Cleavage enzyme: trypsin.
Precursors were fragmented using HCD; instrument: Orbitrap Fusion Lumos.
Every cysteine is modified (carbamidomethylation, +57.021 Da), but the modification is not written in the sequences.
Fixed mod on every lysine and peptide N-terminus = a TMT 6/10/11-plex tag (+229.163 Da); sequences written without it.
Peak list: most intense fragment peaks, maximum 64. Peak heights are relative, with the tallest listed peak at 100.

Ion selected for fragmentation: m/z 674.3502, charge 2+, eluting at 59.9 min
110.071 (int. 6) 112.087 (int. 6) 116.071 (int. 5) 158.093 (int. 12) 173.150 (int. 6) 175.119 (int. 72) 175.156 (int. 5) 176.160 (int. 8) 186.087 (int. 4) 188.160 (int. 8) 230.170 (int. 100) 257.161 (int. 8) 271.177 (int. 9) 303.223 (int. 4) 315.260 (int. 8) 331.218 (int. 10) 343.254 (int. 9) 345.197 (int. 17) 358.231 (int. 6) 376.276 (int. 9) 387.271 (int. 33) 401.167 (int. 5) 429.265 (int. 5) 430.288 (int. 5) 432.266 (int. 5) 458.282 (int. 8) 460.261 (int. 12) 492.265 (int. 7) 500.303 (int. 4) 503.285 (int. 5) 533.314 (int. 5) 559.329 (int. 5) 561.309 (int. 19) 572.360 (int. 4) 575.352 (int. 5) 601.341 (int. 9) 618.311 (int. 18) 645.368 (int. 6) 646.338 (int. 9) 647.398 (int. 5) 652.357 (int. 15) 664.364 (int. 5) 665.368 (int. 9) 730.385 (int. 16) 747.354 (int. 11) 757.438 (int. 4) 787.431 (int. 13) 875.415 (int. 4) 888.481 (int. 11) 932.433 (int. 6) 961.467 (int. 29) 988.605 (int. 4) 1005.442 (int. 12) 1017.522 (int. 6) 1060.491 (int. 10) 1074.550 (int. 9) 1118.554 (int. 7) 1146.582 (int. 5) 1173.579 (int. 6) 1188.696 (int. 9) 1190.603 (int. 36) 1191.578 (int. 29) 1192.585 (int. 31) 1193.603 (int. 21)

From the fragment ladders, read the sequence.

From precursor m/z 674.3502 and charge 2+, the neutral mass comes to 1346.686 Da.

y ladder from the C-terminus, baseline water + proton = 19.018:
y1 175.119: +156.101 = R
y ion 601.341: +426.222 = a gap that this step does not resolve
y ion 730.385: +129.044 = E
y ion 1005.442: +275.057 = maybe C(+57.02) + D; order not shown
Gap between the last y ion and the whole peptide (MH+): 342.25 = L/I with the terminal +229.16

b ladder, read from the N-terminal end, beginning with a proton (1.007):
b1 343.254: +342.247 = L/I with the terminal +229.16
b2 503.285: +160.031 = C(+57.02)
b3 618.311: +115.026 = D
b4 747.354: +129.043 = E
b5 875.415: +128.061 = Q
b6 932.433: +57.018 = G
b7 1060.491: +128.058 = Q
b8 1173.579: +113.088 = L/I
Whole peptide (MH+, less water) minus the last b ion: 156.10 = R

The sequence assigned to this spectrum is LCDEQGQLR, and its computed mass is 1346.682 Da. These steps cannot tell L from I.

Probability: 99%
Peak identities: 112.087 (R-NH3 immonium), 158.093 (y1-NH3), 175.119 (y1), 230.170 (intact tag), 271.177 (y2-NH3), 315.260 (a1), 343.254 (b1), 503.285 (b2), 601.341 (y5), 618.311 (b3), 730.385 (y6), 747.354 (b4), 875.415 (b5), 932.433 (b6), 1005.442 (y8), 1060.491 (b7), 1173.579 (b8)
Probable co-eluting peptide: TETPTSDLVR (2+), giving 387.271 (y3), 460.261 (b2), 561.309 (b3), 787.431 (y7), 888.481 (y8), 961.467 (b7), 1017.522 (y9), 1074.550 (b8)